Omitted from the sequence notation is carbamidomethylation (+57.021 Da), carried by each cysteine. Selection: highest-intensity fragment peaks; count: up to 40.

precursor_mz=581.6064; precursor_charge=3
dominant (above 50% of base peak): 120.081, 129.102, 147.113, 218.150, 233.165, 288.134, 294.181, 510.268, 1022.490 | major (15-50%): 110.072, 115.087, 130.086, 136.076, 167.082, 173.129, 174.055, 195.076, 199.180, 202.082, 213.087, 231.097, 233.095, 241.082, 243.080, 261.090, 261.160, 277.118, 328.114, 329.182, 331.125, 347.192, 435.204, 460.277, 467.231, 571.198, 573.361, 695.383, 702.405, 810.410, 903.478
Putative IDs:
#1 IFEMEAPDDGKPHEK: 90%
Molecular formula: C76H115N19O26S
Calculated monoisotopic mass: 1741.7981 Da
Error: -0.4 ppm
Backbone bonds with an ion: 6 of 14
Explained peaks: y1 = 147.113, y4 = 510.268, y6 = 695.383, y7 = 810.410, y9 = 1022.490, b2 = 261.160, y1-H2O = 129.102, y1-NH3 = 130.086, a2 = 233.165, int(PDD) = 328.114, immonium H = 110.072, immonium F = 120.081

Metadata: Organisms in this study: Spodoptera frugiperda and Trichoplusia ni. Recorded for this sample: strain: Sf21; material: cells; extract: tryptic peptides, high pH reversed-phase prefractionated; method: MaxQuant Andromeda peak list, HCD FTMS. Digestion was done with trypsin. Peaks come from MaxQuant's processed lists, in which most multiply charged fragments are given as 1+.